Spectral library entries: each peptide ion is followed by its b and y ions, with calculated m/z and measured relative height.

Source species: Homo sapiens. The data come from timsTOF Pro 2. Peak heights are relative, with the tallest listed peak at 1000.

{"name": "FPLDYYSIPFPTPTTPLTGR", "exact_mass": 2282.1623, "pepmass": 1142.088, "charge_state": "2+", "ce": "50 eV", "mz_values": [1484.811, 1284.695, 1243.603, 1096.535, 1040.573, 999.482, 886.398, 842.473, 799.366, 745.420, 644.373, 636.303, 543.325, 358.213], "intensity_values": [216, 345, 425, 525, 273, 834, 158, 576, 576, 576, 324, 604, 1000, 590], "ann": ["y14", "y12", "b10", "b9", "y10", "b8", "b7", "y8", "b6", "y7", "y6", "b5", "y5", "b3"]}

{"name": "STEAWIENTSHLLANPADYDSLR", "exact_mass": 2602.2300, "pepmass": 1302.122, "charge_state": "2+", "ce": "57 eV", "mz_values": [1256.554, 1050.485, 936.442, 653.325, 389.167], "intensity_values": [551, 1000, 855, 797, 928], "ann": ["b11", "y9", "y8", "y5", "b4"]}

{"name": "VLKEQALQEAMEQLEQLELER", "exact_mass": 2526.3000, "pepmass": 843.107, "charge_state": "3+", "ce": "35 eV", "mz_values": [1370.698, 1157.616, 1112.580, 1056.038, 1029.557, 1029.512, 991.517, 934.975, 916.473, 910.536, 870.945, 806.424, 787.431, 782.477, 749.882, 685.853, 659.372, 621.332, 598.356, 579.312, 555.811, 546.288, 515.282, 417.246], "intensity_values": [246, 568, 602, 746, 381, 441, 517, 602, 559, 491, 856, 805, 220, 678, 627, 695, 1000, 644, 525, 517, 771, 856, 754, 754], "ann": ["b12", "y9", "b19(2+)", "b18(2+)", "y8", "y17(2+)", "b17(2+)", "b16(2+)", "y7", "b8", "b15(2+)", "b14(2+)", "y6", "b7", "b13(2+)", "b12(2+)", "y5", "b11(2+)", "b5", "y9(2+)", "b10(2+)", "y4", "y8(2+)", "y3"]}

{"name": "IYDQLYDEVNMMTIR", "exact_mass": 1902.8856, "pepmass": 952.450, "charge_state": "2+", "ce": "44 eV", "mz_values": [1627.745, 1512.719, 1384.660, 1271.576, 1139.526, 1108.513, 1040.457, 993.486, 911.415, 864.443, 796.388, 765.375, 651.332, 633.324, 520.291, 520.240, 392.182, 389.251, 277.155], "intensity_values": [289, 377, 321, 384, 264, 490, 340, 271, 314, 358, 390, 1000, 484, 792, 459, 516, 755, 812, 994], "ann": ["y13", "y12", "y11", "y10", "b9", "y9", "b8", "y8", "b7", "y7", "b6", "y6", "y5", "b5", "y4", "b4", "b3", "y3", "b2"]}

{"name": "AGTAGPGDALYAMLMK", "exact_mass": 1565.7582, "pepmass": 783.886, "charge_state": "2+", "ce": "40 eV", "mz_values": [1266.622, 1209.601, 1112.548, 1055.526, 1045.495, 940.499, 869.462, 756.378, 593.315, 522.278], "intensity_values": [228, 358, 309, 439, 342, 398, 659, 374, 333, 1000], "ann": ["y12", "y11", "y10", "y9", "b12", "y8", "y7", "y6", "y5", "y4"]}

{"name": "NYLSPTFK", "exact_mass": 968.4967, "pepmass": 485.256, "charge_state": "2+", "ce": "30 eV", "mz_values": [855.461, 692.398, 579.314, 492.282, 478.230, 395.229, 391.198, 294.181, 278.114], "intensity_values": [217, 1000, 557, 447, 268, 897, 213, 196, 378], "ann": ["y7", "y6", "y5", "y4", "b4", "y3", "b3", "y2", "b2"]}

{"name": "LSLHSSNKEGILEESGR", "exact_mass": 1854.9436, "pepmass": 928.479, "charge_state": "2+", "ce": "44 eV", "mz_values": [1408.743, 1231.628, 1166.616, 1053.532, 803.426, 690.342, 577.258, 448.215], "intensity_values": [473, 89, 509, 179, 1000, 911, 723, 581], "ann": ["b13", "y11", "b11", "b10", "y7", "y6", "y5", "y4"]}

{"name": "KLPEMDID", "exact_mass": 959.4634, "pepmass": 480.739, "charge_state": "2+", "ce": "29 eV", "mz_values": [827.433, 719.292, 714.349, 622.239, 599.322, 468.282, 362.156, 247.129, 242.186], "intensity_values": [90, 138, 1000, 72, 160, 131, 79, 62, 142], "ann": ["b7", "y6", "b6", "y5", "b5", "b4", "y3", "y2", "b2"]}

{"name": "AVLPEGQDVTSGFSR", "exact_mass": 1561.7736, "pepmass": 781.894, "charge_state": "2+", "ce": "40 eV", "mz_values": [1279.591, 1182.539, 1053.496, 996.474, 909.468, 868.416, 753.389, 695.372, 654.321, 567.314, 553.273, 510.292, 466.241, 409.219, 381.250, 284.197], "intensity_values": [39, 504, 605, 360, 228, 491, 373, 338, 1000, 272, 180, 342, 96, 404, 526, 215], "ann": ["y12", "y11", "y10", "y9", "b9", "y8", "y7", "b7", "y6", "b6", "y5", "b5", "y4", "y3", "b4", "b3"]}